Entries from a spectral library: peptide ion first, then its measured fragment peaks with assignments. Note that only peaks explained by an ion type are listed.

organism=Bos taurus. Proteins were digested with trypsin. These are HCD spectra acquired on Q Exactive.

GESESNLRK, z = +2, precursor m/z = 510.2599
147.113	33	y1
159.077	62	a2
187.071	57	b2
189.087	14	internal ES-CO
199.072	11	internal ES-H2O
217.082	17	internal ES
256.093	15	b3-H2O
274.104	17	b3
303.213	9	y2
364.706	11	y6-H2O^2
373.712	9	y6^2
408.223	11	y7-H2O^2
416.297	14	y3
417.228	79	y7^2
472.746	15	y8-H2O^2
481.756	10	y8^2
501.257	51	precursor-H2O^2
501.752	19	precursor-NH3^2
530.340	17	y4
617.374	90	y5
746.419	35	y6
816.431	10	y7-NH3
833.444	100	y7
873.417	7	b8
Estimated confidence: 99%